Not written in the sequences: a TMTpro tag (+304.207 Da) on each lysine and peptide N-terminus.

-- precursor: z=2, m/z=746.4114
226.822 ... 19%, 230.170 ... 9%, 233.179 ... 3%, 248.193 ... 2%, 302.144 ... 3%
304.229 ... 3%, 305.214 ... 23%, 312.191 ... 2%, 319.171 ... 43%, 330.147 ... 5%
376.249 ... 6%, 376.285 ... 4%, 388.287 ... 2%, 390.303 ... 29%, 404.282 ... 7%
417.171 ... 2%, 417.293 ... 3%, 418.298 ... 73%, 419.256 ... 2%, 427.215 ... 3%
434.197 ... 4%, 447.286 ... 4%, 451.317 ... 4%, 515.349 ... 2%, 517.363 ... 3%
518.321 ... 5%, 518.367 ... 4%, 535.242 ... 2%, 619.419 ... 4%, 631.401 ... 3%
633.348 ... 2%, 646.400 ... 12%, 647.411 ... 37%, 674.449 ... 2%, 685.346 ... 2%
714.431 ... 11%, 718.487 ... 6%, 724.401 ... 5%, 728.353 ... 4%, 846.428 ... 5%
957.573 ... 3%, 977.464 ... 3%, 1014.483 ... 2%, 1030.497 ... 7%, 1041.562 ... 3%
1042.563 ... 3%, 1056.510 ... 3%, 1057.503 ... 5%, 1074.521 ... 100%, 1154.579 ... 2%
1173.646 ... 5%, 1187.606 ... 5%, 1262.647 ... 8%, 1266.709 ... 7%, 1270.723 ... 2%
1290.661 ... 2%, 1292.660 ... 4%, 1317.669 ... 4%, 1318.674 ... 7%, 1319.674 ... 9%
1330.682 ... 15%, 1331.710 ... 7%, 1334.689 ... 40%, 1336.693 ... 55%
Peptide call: LPMTPITDSGR [99%]
Mods: only the fixed ones
Molecular formula: C58[13C]7H111N15[15N]2O20S
Calculated monoisotopic mass: 1490.8088 Da
Precursor mass error: -0.3 ppm
Backbone bonds with an ion: 6 of 10
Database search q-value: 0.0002
Neutral mass: 1490.808 Da
Order not shown by the fragments: T4-I6, S9-R11
Explained peaks: y3 at 319.171, y4 at 434.197, y5 at 535.242, y8 at 846.428, y9 at 977.464, y10 at 1074.521, b1 at 418.298, b2 at 515.349, b6 at 957.573, b8 at 1173.646, y3-17 at 302.144, y4-17 at 417.171, y7-17 at 728.353, y10-18 at 1056.510, y10-17 at 1057.503, a1 at 390.303, int(TPI) at 312.191, int(PMT) at 330.147, int(PITD) at 427.215, tag ion at 305.214

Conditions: The protease here was trypsin. Instrument = Orbitrap Fusion Lumos.